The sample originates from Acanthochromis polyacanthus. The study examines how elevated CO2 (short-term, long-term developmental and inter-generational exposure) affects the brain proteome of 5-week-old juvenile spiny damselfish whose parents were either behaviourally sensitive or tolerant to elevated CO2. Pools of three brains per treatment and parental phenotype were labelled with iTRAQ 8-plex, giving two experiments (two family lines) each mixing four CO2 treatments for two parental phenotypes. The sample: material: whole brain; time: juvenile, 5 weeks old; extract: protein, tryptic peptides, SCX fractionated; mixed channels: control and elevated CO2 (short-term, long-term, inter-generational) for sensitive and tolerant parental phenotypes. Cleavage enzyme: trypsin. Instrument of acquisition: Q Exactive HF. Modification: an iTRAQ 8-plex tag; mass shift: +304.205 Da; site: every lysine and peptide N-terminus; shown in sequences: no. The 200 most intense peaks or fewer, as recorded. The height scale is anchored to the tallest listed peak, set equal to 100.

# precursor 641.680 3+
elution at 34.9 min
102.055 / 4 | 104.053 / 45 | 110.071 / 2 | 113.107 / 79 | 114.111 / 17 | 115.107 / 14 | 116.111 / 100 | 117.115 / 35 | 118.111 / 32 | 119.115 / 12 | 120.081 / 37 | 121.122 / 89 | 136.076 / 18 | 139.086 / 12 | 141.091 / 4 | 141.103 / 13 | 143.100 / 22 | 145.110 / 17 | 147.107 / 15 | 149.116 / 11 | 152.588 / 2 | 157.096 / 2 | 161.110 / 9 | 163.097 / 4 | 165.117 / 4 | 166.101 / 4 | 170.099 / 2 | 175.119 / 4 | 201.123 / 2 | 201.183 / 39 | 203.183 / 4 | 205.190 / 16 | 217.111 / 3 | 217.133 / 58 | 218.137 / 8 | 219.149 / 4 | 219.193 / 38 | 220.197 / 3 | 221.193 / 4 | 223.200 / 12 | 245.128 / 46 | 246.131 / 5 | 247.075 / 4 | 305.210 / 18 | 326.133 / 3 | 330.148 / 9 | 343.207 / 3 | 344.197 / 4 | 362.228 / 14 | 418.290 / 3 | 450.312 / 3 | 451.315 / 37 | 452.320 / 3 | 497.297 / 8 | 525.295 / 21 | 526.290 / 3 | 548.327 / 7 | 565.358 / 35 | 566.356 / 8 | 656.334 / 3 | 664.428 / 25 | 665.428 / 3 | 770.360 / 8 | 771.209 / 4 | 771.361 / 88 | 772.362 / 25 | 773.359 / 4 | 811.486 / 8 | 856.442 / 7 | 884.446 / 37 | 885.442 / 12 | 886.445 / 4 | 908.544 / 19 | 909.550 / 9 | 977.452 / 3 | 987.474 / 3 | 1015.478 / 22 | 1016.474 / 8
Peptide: GYMDLMPFVNK (prob. 0.99)
PTMs: only the fixed ones; Formula: C74[13C]14H139N19[15N]2O22S2; Theoretical neutral mass: 1922.0255 Da; Cleavages seen: 10 of 10; Precursor neutral mass: 1922.018 Da; Stretches of unproven order: none
Fragment assignments: 451.315 (y1); 565.358 (y2); 664.428 (y3); 811.486 (y4); 908.544 (y5); 362.228 (b1); 525.295 (b2); 656.334 (b3); 771.361 (b4); 884.446 (b5); 1015.478 (b6); 548.327 (y2-NH3); 497.297 (a2); 217.133 (int PF-CO); 245.128 (int PF); 247.075 (int MD); 344.197 (int PFV); 104.053 (imm M); 136.076 (imm Y); 305.210 (tag ion); 113.107 (reporter); 114.111 (reporter); 115.107 (reporter); 116.111 (reporter); 117.115 (reporter); 118.111 (reporter); 119.115 (reporter); 121.122 (reporter); 218.137 (int PF-CO M+1); 246.131 (int PF M+1); 452.320 (y1 M+1); 566.356 (y2 M+1); 665.428 (y3 M+1); 772.362 (b4 M+1); 773.359 (b4 M+2); 885.442 (b5 M+1); 886.445 (b5 M+2); 909.550 (y5 M+1); 1016.474 (b6 M+1)